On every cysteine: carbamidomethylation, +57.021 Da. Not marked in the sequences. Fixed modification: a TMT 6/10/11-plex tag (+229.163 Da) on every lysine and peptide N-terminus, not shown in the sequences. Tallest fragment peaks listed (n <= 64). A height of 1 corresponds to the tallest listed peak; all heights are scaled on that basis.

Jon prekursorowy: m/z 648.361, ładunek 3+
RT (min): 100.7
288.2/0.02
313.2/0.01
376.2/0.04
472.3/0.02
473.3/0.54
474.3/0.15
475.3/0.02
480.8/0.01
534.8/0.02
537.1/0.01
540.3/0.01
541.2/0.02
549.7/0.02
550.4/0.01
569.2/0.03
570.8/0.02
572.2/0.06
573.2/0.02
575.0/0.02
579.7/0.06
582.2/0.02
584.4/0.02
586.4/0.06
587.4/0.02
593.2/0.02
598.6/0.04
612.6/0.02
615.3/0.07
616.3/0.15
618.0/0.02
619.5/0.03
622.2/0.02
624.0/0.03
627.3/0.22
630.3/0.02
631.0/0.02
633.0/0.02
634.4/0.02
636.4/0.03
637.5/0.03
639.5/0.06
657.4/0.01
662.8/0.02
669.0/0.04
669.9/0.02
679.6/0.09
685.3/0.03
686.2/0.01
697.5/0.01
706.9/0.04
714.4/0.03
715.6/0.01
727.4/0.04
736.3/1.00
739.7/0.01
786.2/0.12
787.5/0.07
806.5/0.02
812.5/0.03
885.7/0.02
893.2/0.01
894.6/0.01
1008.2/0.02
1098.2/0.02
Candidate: ELNAEPSQMQIPK - confident
Modifications: only the fixed ones
Cleavages seen: 4 of 12
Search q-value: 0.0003
From protein: Partitioning defective 3 homolog (PARD3, Q8TEW0)
Protein positions: 555-567
Protein's organism: Homo sapiens
Assignments: y(1) (376.2) | y(2) (473.3) | y(2) iso1 (474.3) | b(3)-17 (569.2) | b(9)^2+ (615.3) | y(10)^2+ or b(10)^2+ (679.6) | y(4) (714.4) | y(4) iso1 (715.6) | y(11)^2+ or b(11)^2+ (736.3) | b(5) (786.2)

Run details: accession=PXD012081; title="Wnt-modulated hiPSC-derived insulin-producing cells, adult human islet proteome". This sample is of Homo sapiens origin. Experimental condition: run type: fraction series; material: hiPSC-derived pancreatic endocrine cells and adult pancreatic islets (mixed in TMT pool); extract: basic pH reversed-phase peptide fraction. Protease for the digest: trypsin. Peptides were fragmented with CID and the spectra were recorded on Orbitrap Fusion. MS2 resolution: low (0.5 m/z tolerance).